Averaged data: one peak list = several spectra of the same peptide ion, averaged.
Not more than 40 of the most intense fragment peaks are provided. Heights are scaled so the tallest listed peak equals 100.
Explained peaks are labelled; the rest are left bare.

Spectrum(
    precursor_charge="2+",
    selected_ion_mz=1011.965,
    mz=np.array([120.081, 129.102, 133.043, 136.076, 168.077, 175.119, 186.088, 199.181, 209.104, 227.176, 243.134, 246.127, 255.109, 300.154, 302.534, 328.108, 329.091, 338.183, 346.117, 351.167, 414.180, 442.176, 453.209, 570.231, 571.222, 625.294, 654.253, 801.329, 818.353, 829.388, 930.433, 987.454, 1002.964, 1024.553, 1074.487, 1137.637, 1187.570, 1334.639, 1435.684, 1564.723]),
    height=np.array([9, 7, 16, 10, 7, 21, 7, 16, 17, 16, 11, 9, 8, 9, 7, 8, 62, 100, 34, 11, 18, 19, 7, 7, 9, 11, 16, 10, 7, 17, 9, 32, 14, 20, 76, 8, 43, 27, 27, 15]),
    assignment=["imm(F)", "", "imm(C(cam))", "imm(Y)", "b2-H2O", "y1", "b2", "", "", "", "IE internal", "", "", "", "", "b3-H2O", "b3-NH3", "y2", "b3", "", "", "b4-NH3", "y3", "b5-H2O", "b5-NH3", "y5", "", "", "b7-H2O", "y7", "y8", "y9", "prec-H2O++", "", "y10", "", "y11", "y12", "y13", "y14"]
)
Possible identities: {"QGC(cam)IETFISGTGFATDYR": 0.99}
Modified residues: carbamidomethylation on C3
Matched intensity: 78%
Bond coverage: 14 of 17

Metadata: The sample derives from Escherichia coli. For these spectra the fragmentation method was HCD.